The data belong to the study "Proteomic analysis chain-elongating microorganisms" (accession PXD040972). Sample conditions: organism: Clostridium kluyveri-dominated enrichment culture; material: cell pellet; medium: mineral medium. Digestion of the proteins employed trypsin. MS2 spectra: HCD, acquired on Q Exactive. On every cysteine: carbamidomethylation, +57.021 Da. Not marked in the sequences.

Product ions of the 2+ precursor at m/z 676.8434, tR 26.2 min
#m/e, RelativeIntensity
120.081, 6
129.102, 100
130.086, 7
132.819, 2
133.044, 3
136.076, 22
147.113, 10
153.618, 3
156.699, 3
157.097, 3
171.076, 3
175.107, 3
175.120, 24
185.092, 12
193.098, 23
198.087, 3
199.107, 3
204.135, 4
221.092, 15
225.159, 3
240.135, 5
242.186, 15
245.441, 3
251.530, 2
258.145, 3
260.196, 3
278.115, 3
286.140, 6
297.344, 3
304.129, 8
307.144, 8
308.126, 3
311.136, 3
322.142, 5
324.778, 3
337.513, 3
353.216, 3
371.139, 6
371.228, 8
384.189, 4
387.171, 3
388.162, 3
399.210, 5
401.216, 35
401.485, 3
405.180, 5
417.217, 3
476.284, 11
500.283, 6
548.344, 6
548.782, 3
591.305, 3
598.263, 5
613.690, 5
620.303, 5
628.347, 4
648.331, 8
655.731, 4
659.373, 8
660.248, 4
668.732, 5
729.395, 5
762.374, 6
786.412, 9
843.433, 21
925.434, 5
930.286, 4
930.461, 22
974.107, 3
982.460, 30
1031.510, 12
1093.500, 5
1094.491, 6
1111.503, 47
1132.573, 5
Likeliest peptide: LKEGYNGDLTSR
Certainty: likely
Other candidates: LKEGYNGDITSR, long shot
Precursor neutral mass: 1351.672 Da
Fragment annotation, assuming the first: Imm-Y at 136.076; y1 at 175.120; b2-17 at 225.159; b2 at 242.186; internal-GDL at 286.140; b3-18 at 353.216; b3 at 371.228; y4 at 476.284; y11(2+) at 620.303; y6 at 648.331; b7 at 762.374; y8 at 925.434; y9 at 982.460; y10-18 at 1093.500; y10 at 1111.503